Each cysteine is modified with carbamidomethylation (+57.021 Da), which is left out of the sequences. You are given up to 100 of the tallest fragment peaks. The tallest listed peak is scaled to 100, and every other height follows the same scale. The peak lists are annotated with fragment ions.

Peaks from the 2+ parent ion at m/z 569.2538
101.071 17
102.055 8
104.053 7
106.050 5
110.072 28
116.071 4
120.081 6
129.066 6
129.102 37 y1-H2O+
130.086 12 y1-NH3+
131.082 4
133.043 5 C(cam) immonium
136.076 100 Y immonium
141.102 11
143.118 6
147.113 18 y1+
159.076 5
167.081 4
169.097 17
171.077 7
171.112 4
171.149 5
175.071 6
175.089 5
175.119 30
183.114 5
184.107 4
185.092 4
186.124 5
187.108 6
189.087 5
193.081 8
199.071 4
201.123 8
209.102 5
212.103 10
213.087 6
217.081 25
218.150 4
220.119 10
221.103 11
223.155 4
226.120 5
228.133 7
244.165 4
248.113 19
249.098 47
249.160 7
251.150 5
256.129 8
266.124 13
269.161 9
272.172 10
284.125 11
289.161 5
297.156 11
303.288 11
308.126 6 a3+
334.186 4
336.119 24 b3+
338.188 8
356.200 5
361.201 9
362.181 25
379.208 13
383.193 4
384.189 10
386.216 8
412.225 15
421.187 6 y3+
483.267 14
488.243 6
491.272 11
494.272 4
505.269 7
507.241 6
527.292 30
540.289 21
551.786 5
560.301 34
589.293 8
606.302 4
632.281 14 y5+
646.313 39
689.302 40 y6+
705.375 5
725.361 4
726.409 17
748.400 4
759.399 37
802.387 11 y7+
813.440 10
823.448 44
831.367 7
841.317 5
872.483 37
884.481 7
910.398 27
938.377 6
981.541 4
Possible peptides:
- DGYIGPNCNK | 99%
Modified residues: only the fixed ones
Intensity explained: 22%
Cleavages seen: 5 of 9
Source protein: Multiple epidermal growth factor-like domains protein 9 (MEGF9, Q9H1U4)
Taxon: Homo sapiens
Neutral mass: 1136.493 Da
Order not shown by the fragments: D1-Y3, P6-N7, C8-N9

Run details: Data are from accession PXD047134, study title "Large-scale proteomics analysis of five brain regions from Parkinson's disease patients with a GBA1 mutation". The sample was sourced from Homo sapiens. Digestion of the proteins employed trypsin. MS/MS on Q Exactive HF, fragmentation by HCD.